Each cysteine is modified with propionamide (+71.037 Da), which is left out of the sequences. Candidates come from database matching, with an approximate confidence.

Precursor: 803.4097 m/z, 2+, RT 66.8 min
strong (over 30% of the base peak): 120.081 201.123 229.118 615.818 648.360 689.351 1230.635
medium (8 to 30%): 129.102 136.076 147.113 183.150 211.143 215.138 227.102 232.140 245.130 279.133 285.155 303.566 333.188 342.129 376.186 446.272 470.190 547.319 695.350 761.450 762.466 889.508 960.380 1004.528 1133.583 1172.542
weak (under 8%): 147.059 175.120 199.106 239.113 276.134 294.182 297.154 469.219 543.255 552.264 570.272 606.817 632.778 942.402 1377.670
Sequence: VEFPQ[Deamidated]DQLTTLTGR, 0.99
Theoretical neutral mass: 1604.8046 Da | Error: +0.2 ppm | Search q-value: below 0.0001 | Species: Bos taurus | Order not fixed by the main ion series: V1-E2
What each peak is:
- 120.081: immonium F
- 175.120: y1
- 199.106: PQ[Deamidated]-CO internal
- 201.123: a2
- 215.138: LT internal
- 227.102: PQ[Deamidated] internal
- 229.118: b2
- 232.140: y2
- 245.130: FP internal
- 333.188: y3
- 342.129: PQ[Deamidated]D internal
- 376.186: b3
- 446.272: y4
- 470.190: PQ[Deamidated]DQ internal
- 547.319: y5
- 606.817: y11-H2O++
- 615.818: y11++
- 648.360: y6
- 689.351: y12++
- 761.450: y7
- 889.508: y8
- 1004.528: y9
- 1133.583: y10
- 1230.635: y11

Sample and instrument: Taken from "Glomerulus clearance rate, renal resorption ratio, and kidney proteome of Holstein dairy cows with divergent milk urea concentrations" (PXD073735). Biological source: Bos taurus. Recorded for this sample: strain: German Holstein; material: kidney cortex and medulla; medium: total mixed ration, 15% crude protein. The digestion used trypsin. Instrument | Q Exactive HF.